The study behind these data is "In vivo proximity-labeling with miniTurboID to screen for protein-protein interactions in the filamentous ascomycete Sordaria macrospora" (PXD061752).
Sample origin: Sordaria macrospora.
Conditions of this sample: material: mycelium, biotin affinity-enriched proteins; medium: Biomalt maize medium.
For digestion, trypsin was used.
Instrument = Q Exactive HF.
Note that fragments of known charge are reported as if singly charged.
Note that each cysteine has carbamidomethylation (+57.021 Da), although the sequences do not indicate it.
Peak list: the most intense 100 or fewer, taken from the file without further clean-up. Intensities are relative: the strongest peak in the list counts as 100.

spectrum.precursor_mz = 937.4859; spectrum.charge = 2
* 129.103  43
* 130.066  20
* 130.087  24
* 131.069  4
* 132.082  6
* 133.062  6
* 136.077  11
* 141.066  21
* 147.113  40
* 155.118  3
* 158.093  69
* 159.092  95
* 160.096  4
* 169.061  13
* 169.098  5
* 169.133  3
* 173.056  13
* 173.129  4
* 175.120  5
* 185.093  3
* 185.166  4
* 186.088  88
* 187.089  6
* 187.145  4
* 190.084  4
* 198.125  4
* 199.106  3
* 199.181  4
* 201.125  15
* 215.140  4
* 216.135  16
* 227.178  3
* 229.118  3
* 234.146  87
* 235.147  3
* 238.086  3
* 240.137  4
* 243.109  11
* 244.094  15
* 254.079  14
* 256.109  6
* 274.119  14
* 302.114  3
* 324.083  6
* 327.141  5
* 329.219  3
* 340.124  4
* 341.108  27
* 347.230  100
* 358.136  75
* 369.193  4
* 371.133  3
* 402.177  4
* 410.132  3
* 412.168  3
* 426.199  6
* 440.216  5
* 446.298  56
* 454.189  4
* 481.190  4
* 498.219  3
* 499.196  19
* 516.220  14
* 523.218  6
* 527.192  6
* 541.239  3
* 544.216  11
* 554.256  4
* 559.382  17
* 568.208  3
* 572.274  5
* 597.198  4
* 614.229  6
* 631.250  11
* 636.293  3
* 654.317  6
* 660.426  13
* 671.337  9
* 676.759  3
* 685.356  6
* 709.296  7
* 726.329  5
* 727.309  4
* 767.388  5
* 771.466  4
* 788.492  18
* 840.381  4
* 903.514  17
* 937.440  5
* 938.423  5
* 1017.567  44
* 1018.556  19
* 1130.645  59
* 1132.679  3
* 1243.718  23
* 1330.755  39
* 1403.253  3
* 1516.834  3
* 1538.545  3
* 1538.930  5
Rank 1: NAGDWSLLNDQTLVLSK (firm, 99%)
Chemical formula: C82H132N22O28 | Monoisotopic mass: 1872.9581 Da | Precursor mass error: -0.5 ppm | Intensity explained: 79% | Cleavages seen: 15 of 16 | From protein: PCI domain-containing protein (SMACR_04308, A0A8S9A2G9) | Neutral mass: 1872.957 Da
Explained peaks: 129.103 -> y1-H2O+, 130.087 -> y1-NH3+, 147.113 -> y1+, 158.093 -> a2+, 159.092 -> W immonium, 160.096 -> W immonium isotope, 169.061 -> b2-NH3+, 173.056 -> int. GD, 173.129 -> int. SL-CO, 186.088 -> b2+, 187.089 -> b2+ isotope, 187.145 -> int. TL-CO, 199.181 -> int. LL-CO, 201.125 -> int. SL, 215.140 -> int. TL, 216.135 -> y2-H2O+, 227.178 -> int. LL, 234.146 -> y2+, 235.147 -> y2+ isotope, 243.109 -> b3+, 244.094 -> int. DQ, 256.109 -> int. WS-H2O, 274.119 -> int. WS, 302.114 -> int. DW, 329.219 -> y3-H2O+, 340.124 -> b4-H2O+, 341.108 -> b4-NH3+, 347.230 -> y3+, 358.136 -> b4+, 446.298 -> y4+, 516.220 -> a5+, 527.192 -> b5-NH3+, 544.216 -> b5+, 559.382 -> y5+, 631.250 -> b6+, 660.426 -> y6+, 726.329 -> b7-H2O+, 727.309 -> b7-NH3+, 771.466 -> y7-NH3+, 788.492 -> y7+, 903.514 -> y8+, 1017.567 -> y9+, 1130.645 -> y10+, 1243.718 -> y11+, 1330.755 -> y12+, 1516.834 -> y13+